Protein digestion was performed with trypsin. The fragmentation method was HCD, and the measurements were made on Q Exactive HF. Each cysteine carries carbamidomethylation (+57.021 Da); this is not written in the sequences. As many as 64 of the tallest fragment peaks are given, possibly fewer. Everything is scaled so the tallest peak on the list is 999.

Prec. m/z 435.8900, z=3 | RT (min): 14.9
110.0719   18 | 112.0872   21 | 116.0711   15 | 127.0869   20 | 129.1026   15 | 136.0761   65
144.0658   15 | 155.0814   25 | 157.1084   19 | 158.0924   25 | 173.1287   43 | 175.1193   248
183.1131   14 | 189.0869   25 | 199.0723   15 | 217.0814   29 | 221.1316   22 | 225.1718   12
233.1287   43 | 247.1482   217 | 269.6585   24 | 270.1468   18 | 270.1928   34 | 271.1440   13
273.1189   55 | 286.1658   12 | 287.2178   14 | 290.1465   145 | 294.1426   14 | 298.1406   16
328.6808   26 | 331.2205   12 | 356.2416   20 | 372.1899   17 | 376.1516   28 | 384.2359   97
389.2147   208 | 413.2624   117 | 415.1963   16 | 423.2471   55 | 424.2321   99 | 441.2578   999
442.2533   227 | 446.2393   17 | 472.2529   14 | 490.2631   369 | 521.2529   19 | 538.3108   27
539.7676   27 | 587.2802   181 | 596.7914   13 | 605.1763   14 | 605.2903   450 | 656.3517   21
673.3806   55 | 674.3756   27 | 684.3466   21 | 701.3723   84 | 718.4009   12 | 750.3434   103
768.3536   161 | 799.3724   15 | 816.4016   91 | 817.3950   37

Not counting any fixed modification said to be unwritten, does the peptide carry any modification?
No reportable modification.

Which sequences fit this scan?
RLNGPYDTVDR (confident, 99%)

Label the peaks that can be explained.
441.2578 b_4 | 605.2903 y_5 | 490.2631 y_4 | 175.1193 y_1 | 389.2147 y_3 | 587.2802 y_5-H2O | 768.3536 y_6 | 290.1465 y_2 | 413.2624 a_4 | 750.3434 y_6-H2O | 424.2321 b_4-NH3 | 384.2359 b_3 | 816.4016 b_7 | 701.3723 b_6 | 136.0761 immonium Y | 423.2471 b_4-H2O | 273.1189 y_2-NH3 | 673.3806 a_6 | 270.1928 b_2 | 217.0814 internal-DT | 376.1516 internal-PYD | 538.3108 b_5 | 155.0814 internal-GP | 189.0869 internal-DT-CO | 158.0924 y_1-NH3 | 269.6585 b_5++ | 221.1316 b_4++ | 112.0872 immonium R-NH3 | 684.3466 b_6-NH3 | 127.0869 b_2-NH3++ | 356.2416 a_3 | 157.1084 y_1-H2O | 372.1899 y_3-NH3 | 199.0723 internal-DT-H2O | 799.3724 b_7-NH3 | 472.2529 y_4-H2O | 294.1426 y_5-H2O++